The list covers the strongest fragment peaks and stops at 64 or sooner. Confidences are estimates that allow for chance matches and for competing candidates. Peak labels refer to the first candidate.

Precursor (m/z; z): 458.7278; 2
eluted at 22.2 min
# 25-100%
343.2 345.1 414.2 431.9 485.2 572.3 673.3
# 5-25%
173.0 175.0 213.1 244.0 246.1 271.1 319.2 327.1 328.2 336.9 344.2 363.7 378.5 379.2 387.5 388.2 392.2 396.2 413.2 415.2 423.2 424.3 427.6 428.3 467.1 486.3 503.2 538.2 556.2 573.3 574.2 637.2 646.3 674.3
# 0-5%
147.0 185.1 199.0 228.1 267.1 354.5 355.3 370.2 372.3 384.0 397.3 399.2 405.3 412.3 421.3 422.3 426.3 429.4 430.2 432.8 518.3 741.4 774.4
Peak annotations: 173.0 is b2, 175.0 is y1, 228.1 is y2-H2O, 244.0 is b3, 246.1 is y2, 327.1 is b4-H2O, 343.2 is y3, 345.1 is b4, 363.7 is y8-H2O(2+), 396.2 is y4-H2O, 414.2 is y4, 415.2 is y4 isotope, 485.2 is y5, 486.3 is y5 isotope, 503.2 is b6, 556.2 is b7-H2O, 572.3 is y6, 573.3 is y6 isotope, 574.2 is b7, 673.3 is y7, 674.3 is y7 isotope
Top candidate: DGATSAAPAR (99%)
Calculated mass: 915.4410 Da
Cleavages seen: 8 of 9
Source protein: Elongation of fatty acids protein (TCDM_05389, V5DF68)
Taxon: Trypanosoma cruzi
Precursor neutral mass: 915.441 Da
Stretches of unproven order: D1-G2

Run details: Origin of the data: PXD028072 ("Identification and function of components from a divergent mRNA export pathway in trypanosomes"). The sample was sourced from Trypanosoma cruzi Dm28c. Experimental condition: strain: Dm28c; genotype: wild type. Digestion enzyme: trypsin. Instrument of acquisition: LTQ Orbitrap XL ETD. Expect fragment mass errors of up to 0.5 m/z.